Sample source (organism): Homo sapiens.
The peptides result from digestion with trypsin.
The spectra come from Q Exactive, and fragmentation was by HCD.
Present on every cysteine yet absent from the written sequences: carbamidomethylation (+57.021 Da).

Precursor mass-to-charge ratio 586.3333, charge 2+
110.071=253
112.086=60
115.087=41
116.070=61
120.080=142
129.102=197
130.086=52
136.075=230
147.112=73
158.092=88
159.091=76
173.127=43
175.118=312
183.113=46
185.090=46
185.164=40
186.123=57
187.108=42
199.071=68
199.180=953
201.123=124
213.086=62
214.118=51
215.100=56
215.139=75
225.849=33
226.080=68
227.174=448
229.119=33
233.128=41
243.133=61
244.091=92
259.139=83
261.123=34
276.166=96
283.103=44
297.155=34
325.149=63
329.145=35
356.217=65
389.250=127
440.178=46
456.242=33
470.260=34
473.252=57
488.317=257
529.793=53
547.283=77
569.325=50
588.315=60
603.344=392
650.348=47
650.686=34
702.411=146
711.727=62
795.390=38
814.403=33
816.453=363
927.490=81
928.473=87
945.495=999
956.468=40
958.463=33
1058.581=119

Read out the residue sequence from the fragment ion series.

Precursor record: m/z 586.3333 | charge 2+ | neutral mass 1170.652 Da.

y series, read from the C-terminus, beginning at water plus a proton (19.018):
y1 175.118: +156.100 = R
y2 276.166: +101.048 = T
y3 389.250: +113.084 = L/I
y4 488.317: +99.067 = V
y5 603.344: +115.027 = D
y6 702.411: +99.067 = V
y7 816.453: +114.042 = N
y8 945.495: +129.042 = E
y9 1058.581: +113.086 = L/I
Remaining mass between the last y ion and MH+: 113.08 = L/I

With a proton (1.007) as the starting point, the b ladder from the N-terminus reads:
b2 227.174: +226.167 = perhaps L/I + L/I
b3 356.217: +129.043 = E
b4 470.260: +114.043 = N
b5 569.325: +99.065 = V

Peptide matched to the spectrum: IIENVDVITR, computed mass 1170.661 Da. Caveat: nothing in these steps tells L from I.

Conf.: 99%
Marked peaks: 112.086 R-NH3 immonium | 158.092 y1-NH3 | 175.118 y1 | 186.123 int. NV-CO | 187.108 int. VD-CO | 199.180 a2 | 214.118 int. NV | 215.100 int. VD | 215.139 int. IT | 226.080 int. EN-H2O | 227.174 b2 | 243.133 int. IE | 244.091 int. EN | 259.139 y2-NH3 | 276.166 y2 | 329.145 int. NVD | 356.217 b3 | 389.250 y3 | 456.242 int. IENV | 470.260 b4 | 473.252 y8^2 | 488.317 y4 | 529.793 y9^2 | 569.325 b5 | 603.344 y5 | 702.411 y6 | 816.453 y7 | 927.490 y8-H2O | 928.473 y8-NH3 | 945.495 y8 | 1058.581 y9